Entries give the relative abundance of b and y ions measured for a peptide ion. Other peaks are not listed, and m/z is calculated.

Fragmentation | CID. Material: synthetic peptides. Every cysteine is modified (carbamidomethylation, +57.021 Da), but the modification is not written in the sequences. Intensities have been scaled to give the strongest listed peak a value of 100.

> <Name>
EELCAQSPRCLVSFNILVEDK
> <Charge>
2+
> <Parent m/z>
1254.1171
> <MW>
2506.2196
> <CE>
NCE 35
Mz:391.18; rel:7; annotation:y3,
Mz:490.25; rel:24; annotation:y4,
Mz:532.21; rel:3; annotation:b4,
Mz:603.24; rel:36; annotation:b5,
Mz:638.86; rel:1; annotation:y11++,
Mz:672.81; rel:3; annotation:b11++,
Mz:716.42; rel:14; annotation:y6,
Mz:722.34; rel:4; annotation:b12++,
Mz:731.30; rel:5; annotation:b6,
Mz:765.86; rel:4; annotation:b13++,
Mz:796.93; rel:1; annotation:y13++,
Mz:818.33; rel:7; annotation:b7,
Mz:830.46; rel:22; annotation:y7,
Mz:839.39; rel:2; annotation:b14++,
Mz:845.45; rel:5; annotation:y14++,
Mz:888.97; rel:9; annotation:y15++,
Mz:896.41; rel:18; annotation:b15++,
Mz:915.39; rel:1; annotation:b8,
Mz:952.95; rel:36; annotation:b16++,
Mz:977.53; rel:15; annotation:y8,
Mz:988.52; rel:18; annotation:y17++,
Mz:1009.50; rel:20; annotation:b17++,
Mz:1059.03; rel:9; annotation:b18++,
Mz:1064.56; rel:63; annotation:y9,
Mz:1068.53; rel:24; annotation:y18++,
Mz:1071.49; rel:13; annotation:b9,
Mz:1123.55; rel:4; annotation:b19++,
Mz:1125.07; rel:91; annotation:y19++,
Mz:1163.63; rel:15; annotation:y10,
Mz:1181.06; rel:14; annotation:b20++,
Mz:1189.60; rel:36; annotation:y20++,
Mz:1231.52; rel:7; annotation:b10,
Mz:1276.71; rel:4; annotation:y11,
Mz:1344.60; rel:20; annotation:b11,
Mz:1436.75; rel:7; annotation:y12,
Mz:1443.67; rel:100; annotation:b12,
Mz:1530.70; rel:23; annotation:b13,
Mz:1592.85; rel:4; annotation:y13,
Mz:1677.77; rel:38; annotation:b14,
Mz:1689.90; rel:36; annotation:y14,
Mz:1776.93; rel:22; annotation:y15,
Mz:1791.82; rel:24; annotation:b15,
Mz:1904.90; rel:54; annotation:b16,
Mz:1976.03; rel:4; annotation:y17

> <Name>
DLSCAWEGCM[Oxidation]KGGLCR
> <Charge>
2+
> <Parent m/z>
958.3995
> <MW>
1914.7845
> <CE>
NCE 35
Mz:505.26; rel:12; annotation:y4,
Mz:547.22; rel:12; annotation:b5,
Mz:562.28; rel:44; annotation:y5,
Mz:685.29; rel:12; annotation:y11++,
Mz:690.37; rel:19; annotation:y6,
Mz:720.81; rel:12; annotation:y12++,
Mz:733.30; rel:12; annotation:b6,
Mz:800.83; rel:31; annotation:y13++,
Mz:837.41; rel:12; annotation:y7,
Mz:844.34; rel:44; annotation:y14++,
Mz:862.34; rel:25; annotation:b7,
Mz:900.89; rel:94; annotation:y15++,
Mz:919.36; rel:6; annotation:b8,
Mz:997.44; rel:12; annotation:y8,
Mz:1054.46; rel:100; annotation:y9,
Mz:1079.39; rel:6; annotation:b9,
Mz:1183.50; rel:56; annotation:y10,
Mz:1369.58; rel:31; annotation:y11,
Mz:1440.62; rel:12; annotation:y12

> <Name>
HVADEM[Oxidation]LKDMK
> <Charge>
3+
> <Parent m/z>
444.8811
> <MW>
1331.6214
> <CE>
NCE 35
Mz:147.11; rel:3; annotation:y1,
Mz:237.13; rel:7; annotation:b2,
Mz:261.14; rel:2; annotation:y4++,
Mz:278.15; rel:54; annotation:y2,
Mz:391.20; rel:1; annotation:y6++,
Mz:423.20; rel:27; annotation:b4,
Mz:455.72; rel:5; annotation:y7++,
Mz:470.73; rel:2; annotation:b8++,
Mz:528.24; rel:100; annotation:b9++,
Mz:548.75; rel:7; annotation:y9++,
Mz:552.24; rel:2; annotation:b5,
Mz:593.77; rel:3; annotation:b10++,
Mz:598.29; rel:5; annotation:y10++,
Mz:634.36; rel:1; annotation:y5,
Mz:699.28; rel:1; annotation:b6,
Mz:812.36; rel:3; annotation:b7

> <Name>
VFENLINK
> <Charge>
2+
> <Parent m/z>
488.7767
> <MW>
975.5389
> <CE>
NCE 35
Mz:147.11; rel:2; annotation:y1,
Mz:244.17; rel:3; annotation:y4++,
Mz:247.14; rel:31; annotation:b2,
Mz:261.16; rel:13; annotation:y2,
Mz:374.24; rel:12; annotation:y3,
Mz:376.19; rel:5; annotation:b3,
Mz:439.24; rel:11; annotation:y7++,
Mz:601.37; rel:16; annotation:y5,
Mz:603.31; rel:8; annotation:b5,
Mz:716.40; rel:9; annotation:b6,
Mz:730.41; rel:100; annotation:y6,
Mz:830.44; rel:4; annotation:b7,
Mz:877.48; rel:13; annotation:y7

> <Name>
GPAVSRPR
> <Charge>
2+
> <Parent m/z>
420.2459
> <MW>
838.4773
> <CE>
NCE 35
Mz:155.08; rel:28; annotation:b2,
Mz:175.12; rel:14; annotation:y1,
Mz:226.12; rel:46; annotation:b3,
Mz:258.16; rel:6; annotation:y4++,
Mz:272.17; rel:34; annotation:y2,
Mz:307.69; rel:21; annotation:y5++,
Mz:325.19; rel:16; annotation:b4,
Mz:333.19; rel:3; annotation:b7++,
Mz:343.21; rel:21; annotation:y6++,
Mz:391.74; rel:47; annotation:y7++,
Mz:412.22; rel:100; annotation:b5,
Mz:428.27; rel:3; annotation:y3,
Mz:515.30; rel:55; annotation:y4,
Mz:568.32; rel:31; annotation:b6,
Mz:614.37; rel:26; annotation:y5,
Mz:665.37; rel:9; annotation:b7,
Mz:685.41; rel:20; annotation:y6

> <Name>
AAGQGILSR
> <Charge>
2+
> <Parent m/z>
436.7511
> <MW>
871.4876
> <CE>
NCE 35
Mz:143.08; rel:18; annotation:b2,
Mz:175.12; rel:9; annotation:y1,
Mz:200.10; rel:6; annotation:b3,
Mz:262.15; rel:36; annotation:y2,
Mz:328.16; rel:40; annotation:b4,
Mz:337.20; rel:9; annotation:y6++,
Mz:365.71; rel:45; annotation:y7++,
Mz:375.24; rel:70; annotation:y3,
Mz:385.18; rel:6; annotation:b5,
Mz:401.23; rel:13; annotation:y8++,
Mz:488.32; rel:16; annotation:y4,
Mz:498.27; rel:25; annotation:b6,
Mz:545.34; rel:100; annotation:y5,
Mz:611.35; rel:13; annotation:b7,
Mz:673.40; rel:8; annotation:y6,
Mz:698.38; rel:4; annotation:b8,
Mz:730.42; rel:58; annotation:y7